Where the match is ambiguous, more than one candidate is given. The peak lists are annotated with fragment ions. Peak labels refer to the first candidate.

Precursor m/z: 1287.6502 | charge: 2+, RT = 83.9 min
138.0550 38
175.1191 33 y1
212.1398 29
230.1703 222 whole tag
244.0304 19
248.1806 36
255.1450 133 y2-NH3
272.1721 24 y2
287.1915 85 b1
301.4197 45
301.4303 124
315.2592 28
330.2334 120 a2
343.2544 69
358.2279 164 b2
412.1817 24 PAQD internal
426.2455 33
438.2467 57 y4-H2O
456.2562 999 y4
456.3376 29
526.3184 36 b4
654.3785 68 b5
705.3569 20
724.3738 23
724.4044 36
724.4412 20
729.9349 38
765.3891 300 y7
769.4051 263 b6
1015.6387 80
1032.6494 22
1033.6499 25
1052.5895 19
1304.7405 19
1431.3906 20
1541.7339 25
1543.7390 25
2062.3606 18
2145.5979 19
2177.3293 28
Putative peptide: (+229.16)-GAPAQDPVFTALAPEDPPDPSPR
Certainty: good, 90%
Elemental formula: C112[13C]4H177N28[15N]O37; Calculated mass: 2573.2965 Da; Mass error: -4.1 ppm; Share of listed intensity explained: 74%; Cleavages seen: 9 of 22; From protein: UPF0449 protein C19orf25 homolog (Q9D7E4); Measured neutral mass: 2573.286 Da; Order taken from the database: P3-A4, P7-D16, P17-D19, P20-S21

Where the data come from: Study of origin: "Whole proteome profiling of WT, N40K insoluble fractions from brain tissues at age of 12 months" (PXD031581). Material from Mus musculus was analysed. Digestion was done with trypsin. The mass spectrometer used was Q Exactive HF, with HCD as the fragmentation method.